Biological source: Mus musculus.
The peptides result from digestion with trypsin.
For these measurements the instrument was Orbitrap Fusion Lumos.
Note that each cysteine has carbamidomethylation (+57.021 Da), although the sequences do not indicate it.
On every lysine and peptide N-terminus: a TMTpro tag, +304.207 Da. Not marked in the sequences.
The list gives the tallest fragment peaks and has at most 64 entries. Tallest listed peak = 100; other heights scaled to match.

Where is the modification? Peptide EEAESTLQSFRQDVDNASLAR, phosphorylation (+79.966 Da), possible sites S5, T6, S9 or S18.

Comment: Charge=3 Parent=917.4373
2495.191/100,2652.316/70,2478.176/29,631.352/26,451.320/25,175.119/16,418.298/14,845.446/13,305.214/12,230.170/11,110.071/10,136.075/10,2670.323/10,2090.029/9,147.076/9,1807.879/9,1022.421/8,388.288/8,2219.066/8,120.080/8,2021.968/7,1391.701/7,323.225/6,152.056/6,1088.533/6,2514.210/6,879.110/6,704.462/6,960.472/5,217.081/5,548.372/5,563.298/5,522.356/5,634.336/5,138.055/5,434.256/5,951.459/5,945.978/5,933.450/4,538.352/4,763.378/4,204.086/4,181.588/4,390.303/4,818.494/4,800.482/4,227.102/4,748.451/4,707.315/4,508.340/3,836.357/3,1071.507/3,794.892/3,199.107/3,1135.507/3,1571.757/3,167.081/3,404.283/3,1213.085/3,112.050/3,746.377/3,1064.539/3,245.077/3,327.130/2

The observation of b6 at 951.459 and b7 at 1064.539 is consistent with S9 and inconsistent with T6. b6 at 951.459 and b7 at 1064.539 can be matched with the modification on S9, but not with it on S5. The modification must be on S9, not on S18, to fit y6 at 631.352, y8 at 845.446 and y12 at 1391.701. The location is S9: EEAESTLQS[Phospho]FRQDVDNASLAR.

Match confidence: very strong
Matched peaks: Imm-F (120.08) | y1 (175.12) | tag ion (305.21) | b1 (434.26) | b2 (563.30) | y6 (631.35) | b3 (634.34) | y7 (746.38) | b4 (763.38) | y14-H3PO4^2+ (794.89) | y8 (845.45) | b6-H2O (933.45) | b6 (951.46) | y9 (960.47) | b7 (1064.54) | y10-NH3 (1071.51) | y10 (1088.53) | y12 (1391.70) | b13-H3PO4 (1807.88) | b15-H3PO4 (2021.97) | y19-H3PO4 (2090.03) | y20-H3PO4 (2219.07)